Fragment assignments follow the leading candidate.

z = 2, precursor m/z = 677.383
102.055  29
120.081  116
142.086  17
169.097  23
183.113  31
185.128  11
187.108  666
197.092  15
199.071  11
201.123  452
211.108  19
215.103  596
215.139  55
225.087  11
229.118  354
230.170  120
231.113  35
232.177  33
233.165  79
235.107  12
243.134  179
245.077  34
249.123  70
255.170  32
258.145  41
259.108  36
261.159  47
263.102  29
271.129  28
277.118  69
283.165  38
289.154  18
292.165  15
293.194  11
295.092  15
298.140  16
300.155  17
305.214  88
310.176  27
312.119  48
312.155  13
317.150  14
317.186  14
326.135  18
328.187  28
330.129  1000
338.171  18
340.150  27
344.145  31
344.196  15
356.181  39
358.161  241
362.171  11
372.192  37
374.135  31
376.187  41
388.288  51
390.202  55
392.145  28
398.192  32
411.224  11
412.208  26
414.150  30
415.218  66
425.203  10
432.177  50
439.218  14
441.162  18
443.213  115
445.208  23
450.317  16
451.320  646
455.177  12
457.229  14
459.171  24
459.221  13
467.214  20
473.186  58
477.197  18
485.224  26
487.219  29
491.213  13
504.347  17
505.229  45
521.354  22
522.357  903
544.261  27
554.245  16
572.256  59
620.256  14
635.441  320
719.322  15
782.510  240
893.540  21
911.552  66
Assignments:
y(1)+ +K[+304.2071]: 451.320
y(2)+ +A: 522.357
y(3)+ +L: 635.441
y(4)+ +F: 782.510
y(5)+ +E: 911.552
b(2)+ +DV: 215.103
b(3)+ +D: 330.129
b(4)+ +L: 443.213
b(5)+ +E: 572.256
b(6)+ +F: 719.322
y(2)-H2O+: 504.347
y(5)-H2O+: 893.540
b(2)-H2O+: 197.092
b(3)-H2O+: 312.119
b(4)-H2O+: 425.203
b(5)-H2O+: 554.245
a(2)+: 187.108
a(4)+: 415.218
a(5)+: 544.261
internal-LA: 185.128
internal-DL-CO: 201.123
internal-LE-CO: 215.139
internal-DL: 229.118
internal-FL-CO: 233.165
internal-LE: 243.134
internal-EF-CO: 249.123
internal-EF-H2O: 259.108
internal-FL: 261.159
internal-EF: 277.118
internal-VDL: 328.187
internal-DLE-H2O: 340.150
internal-DLE: 358.161
internal-LEF-H2O: 372.192
internal-LEF: 390.202
internal-VDLE: 457.229
internal-DLEF: 505.229
Imm-E: 102.055
Imm-F: 120.081
whole tag: 305.214
Match: DVDLEFLAK[+304.2071] [secure]
Modifications: a TMTpro tag on K9; Bond coverage: 7 of 8; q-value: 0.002; Order not fixed by the main ion series: D1-V2

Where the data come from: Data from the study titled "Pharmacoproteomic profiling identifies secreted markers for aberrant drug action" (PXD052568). Origin (species): Homo sapiens. Sample details: strain: HepaRG. Enzyme: trypsin.